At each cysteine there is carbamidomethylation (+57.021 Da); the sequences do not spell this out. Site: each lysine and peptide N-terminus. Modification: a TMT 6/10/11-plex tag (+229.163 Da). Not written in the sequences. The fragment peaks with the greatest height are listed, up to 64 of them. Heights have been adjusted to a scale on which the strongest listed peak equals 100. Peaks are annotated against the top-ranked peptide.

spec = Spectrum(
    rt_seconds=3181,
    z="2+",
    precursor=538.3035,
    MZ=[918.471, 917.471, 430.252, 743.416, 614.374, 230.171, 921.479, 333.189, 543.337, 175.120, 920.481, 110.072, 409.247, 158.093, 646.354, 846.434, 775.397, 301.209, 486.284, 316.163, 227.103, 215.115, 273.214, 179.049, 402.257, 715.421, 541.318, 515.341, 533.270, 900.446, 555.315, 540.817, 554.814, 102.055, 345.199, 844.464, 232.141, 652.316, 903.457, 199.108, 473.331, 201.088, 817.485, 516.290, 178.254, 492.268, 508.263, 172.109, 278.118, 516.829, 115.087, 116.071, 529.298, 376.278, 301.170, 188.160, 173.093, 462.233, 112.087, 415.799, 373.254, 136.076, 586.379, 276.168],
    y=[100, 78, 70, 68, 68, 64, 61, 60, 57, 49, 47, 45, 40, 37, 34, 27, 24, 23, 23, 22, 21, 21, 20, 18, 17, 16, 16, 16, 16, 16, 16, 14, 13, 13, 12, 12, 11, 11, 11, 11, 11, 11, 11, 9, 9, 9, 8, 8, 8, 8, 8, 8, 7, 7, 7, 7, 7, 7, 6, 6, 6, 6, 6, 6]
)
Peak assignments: E immonium = 102.055, R-NH3 immonium = 112.087, y1-NH3 = 158.093, internal AE-CO = 173.093, y1 = 175.120, internal AE = 201.088, y2-NH3 = 215.115, tag ion = 230.171, y2 = 232.141, a1 = 273.214, b1 = 301.209, y3-NH3 = 316.163, y3 = 333.189, a2 = 402.257, b2 = 430.252, y4 = 462.233, a3 = 515.341, precursor-H2O(2+) = 529.298, y5 = 533.270, b3 = 543.337, a4 = 586.379, b4 = 614.374, y6 = 646.354, a5 = 715.421, b5 = 743.416, y7 = 775.397, b6 = 844.464
ID: AEIAETGR - near certain
Precursor error: +4.8 ppm
Intensity explained: 51%
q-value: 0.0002
Protein: Transcriptional regulator, TetR family (Dhaf_1692, B8FPS4)
Location: 143-150
Species: Desulfitobacterium hafniense
Residues the ladder does not order: none

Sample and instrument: Sample origin: Desulfitobacterium hafniense DCB-2. Recorded for this sample: strain: DCB-2; material: cells; extract: OFF-Gel peptide fraction; fraction: 02. Digested with trypsin. Fragmentation by HCD; spectra measured on Orbitrap Fusion Lumos.